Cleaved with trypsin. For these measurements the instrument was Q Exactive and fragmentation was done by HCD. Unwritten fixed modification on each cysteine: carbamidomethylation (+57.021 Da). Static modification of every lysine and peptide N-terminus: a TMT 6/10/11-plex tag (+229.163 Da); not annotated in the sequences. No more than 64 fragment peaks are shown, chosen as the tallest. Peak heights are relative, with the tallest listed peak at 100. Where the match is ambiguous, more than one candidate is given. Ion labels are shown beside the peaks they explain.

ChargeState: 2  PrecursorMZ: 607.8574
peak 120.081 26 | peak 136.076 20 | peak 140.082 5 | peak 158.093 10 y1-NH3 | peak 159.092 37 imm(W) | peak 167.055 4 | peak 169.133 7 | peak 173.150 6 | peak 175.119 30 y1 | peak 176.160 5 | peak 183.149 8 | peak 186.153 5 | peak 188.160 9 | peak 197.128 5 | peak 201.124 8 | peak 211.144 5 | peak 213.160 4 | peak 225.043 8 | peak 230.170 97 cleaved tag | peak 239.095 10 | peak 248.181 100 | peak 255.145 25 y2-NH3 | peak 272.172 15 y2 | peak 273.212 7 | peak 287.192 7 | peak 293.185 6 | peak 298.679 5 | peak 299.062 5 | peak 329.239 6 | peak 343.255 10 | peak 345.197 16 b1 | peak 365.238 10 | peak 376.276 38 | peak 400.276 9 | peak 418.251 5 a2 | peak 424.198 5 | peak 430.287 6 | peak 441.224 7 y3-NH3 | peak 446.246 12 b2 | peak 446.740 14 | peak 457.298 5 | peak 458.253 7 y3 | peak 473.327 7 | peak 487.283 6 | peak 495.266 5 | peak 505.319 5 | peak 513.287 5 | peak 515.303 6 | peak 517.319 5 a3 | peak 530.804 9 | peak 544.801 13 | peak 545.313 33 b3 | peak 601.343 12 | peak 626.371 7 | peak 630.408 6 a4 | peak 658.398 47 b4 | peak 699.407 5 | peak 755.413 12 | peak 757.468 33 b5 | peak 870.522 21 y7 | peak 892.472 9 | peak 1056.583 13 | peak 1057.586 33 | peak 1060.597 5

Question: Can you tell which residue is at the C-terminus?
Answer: Arginine, written R.

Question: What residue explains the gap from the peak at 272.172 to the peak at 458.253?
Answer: Observed difference: 186.081. Matching residue: tryptophan (W). Residue mass: 186.079.

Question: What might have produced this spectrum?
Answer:
1) DTVIVWPR [0.99]

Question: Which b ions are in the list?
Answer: b1, b2, b3, b4 and b5.